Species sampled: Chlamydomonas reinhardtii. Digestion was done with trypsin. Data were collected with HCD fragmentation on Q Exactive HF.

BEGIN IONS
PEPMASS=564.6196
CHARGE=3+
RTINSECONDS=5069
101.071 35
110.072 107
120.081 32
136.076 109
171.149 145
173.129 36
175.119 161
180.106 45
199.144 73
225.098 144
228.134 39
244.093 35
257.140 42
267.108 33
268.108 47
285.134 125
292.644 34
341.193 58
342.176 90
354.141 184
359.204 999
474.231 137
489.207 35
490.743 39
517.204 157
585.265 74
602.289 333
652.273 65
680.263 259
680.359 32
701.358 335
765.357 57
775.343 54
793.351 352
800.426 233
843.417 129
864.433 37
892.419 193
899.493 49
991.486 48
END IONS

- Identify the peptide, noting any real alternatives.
  SHEYYLVVVQDPSR (near certain, 99%)

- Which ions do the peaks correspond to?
  175.12  y1
359.20  y3
180.11  y3²⁺
474.23  y4
602.29  y5
701.36  y6
800.43  y7
899.49  y8
225.10  b2
354.14  b3
517.20  b4
680.26  b5
793.35  b6
892.42  b7
991.49  b8
341.19  y3-H2O
342.18  y3-NH3
585.27  y5-NH3
292.64  y5-H2O²⁺
775.34  b6-H2O
489.21  a4
652.27  a5
765.36  a6
171.15  int VV-CO
199.14  int VV
228.13  int VQ
244.09  int QD
267.11  int HE
101.07  immonium Q
110.07  immonium H
136.08  immonium Y

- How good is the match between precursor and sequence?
  The error is +3.2 ppm, given a calculated m/z of 564.6178.

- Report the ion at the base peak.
  That's y3 at m/z 359.204, in other words the last 3 residues (PSR), charge 1+.

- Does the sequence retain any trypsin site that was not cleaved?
  No missed cleavages.

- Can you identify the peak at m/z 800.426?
  The signal at m/z 800.426 is annotated y7: the last 7 residues (VVQDPSR), charge 1+.